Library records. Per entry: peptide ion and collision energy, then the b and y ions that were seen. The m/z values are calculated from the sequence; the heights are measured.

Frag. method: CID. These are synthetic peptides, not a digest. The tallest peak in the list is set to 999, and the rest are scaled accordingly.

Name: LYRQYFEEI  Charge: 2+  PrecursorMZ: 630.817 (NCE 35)
261.145 73 y_2
277.155 61 b_2
281.161 1 b_4++
390.187 77 y_3
433.256 123 b_3
436.227 29 b_6++
492.743 22 y_7++
500.748 149 b_7++
537.255 119 y_4
561.314 62 b_4
565.269 999 b_8++
574.275 56 y_8++
700.319 28 y_5
724.378 210 b_5
828.377 66 y_6
871.446 337 b_6
984.479 102 y_7
1000.489 521 b_7
1129.531 160 b_8
1147.542 17 y_8

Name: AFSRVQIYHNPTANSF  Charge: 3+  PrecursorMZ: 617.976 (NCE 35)
219.113 8 b_2
253.118 105 y_2
281.161 2 b_5++
306.145 3 b_3
345.190 13 b_6++
367.161 58 y_3
401.732 23 b_7++
438.198 38 y_4
444.204 13 y_8++
462.246 14 b_4
483.264 31 b_8++
551.793 98 b_9++
561.314 27 b_5
582.278 27 y_10++
608.815 152 b_10++
636.299 46 y_6
646.307 10 y_11++
657.341 18 b_11++
689.373 30 b_6
707.865 461 b_12++
743.383 596 b_13++
750.342 13 y_7
800.405 637 b_14++
802.457 56 b_7
817.408 77 y_14++
843.921 999 b_15++
887.401 12 y_8
965.520 22 b_8
1050.464 9 y_9
1102.579 5 b_9
1163.548 1 y_10
1216.622 5 b_10

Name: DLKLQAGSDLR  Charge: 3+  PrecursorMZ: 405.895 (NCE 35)
144.605 1 y_2++
175.119 34 y_1
179.110 2 b_3++
202.119 49 y_3++
229.118 361 b_2
245.635 49 y_4++
274.145 129 y_5++
288.203 466 y_2
299.682 275 b_5++
309.664 105 y_6++
335.200 327 b_6++
357.213 22 b_3
363.711 193 b_7++
373.693 21 y_7++
407.227 1 b_8++
430.235 64 y_8++
464.740 191 b_9++
470.297 46 b_4
490.262 207 y_4
494.283 999 y_9++
521.282 26 b_10++
547.283 318 y_5
550.825 29 y_10++
598.356 154 b_5
618.321 179 y_6
669.393 92 b_6
726.414 20 b_7
746.379 1 y_7
813.446 2 b_8
859.463 2 y_8
928.473 1 b_9
987.558 1 y_9

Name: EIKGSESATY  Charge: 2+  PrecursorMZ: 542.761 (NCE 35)
182.081 926 y_1
243.134 71 b_2
258.145 17 b_5++
283.129 999 y_2
322.666 13 b_6++
354.166 115 y_3
366.182 8 b_7++
371.229 44 b_3
401.701 58 b_8++
428.250 18 b_4
441.198 238 y_4
452.225 746 b_9++
478.240 133 y_9++
570.241 51 y_5
644.325 161 b_6
657.273 29 y_6
714.294 178 y_7
731.357 60 b_7
802.394 499 b_8
842.389 280 y_8
903.442 967 b_9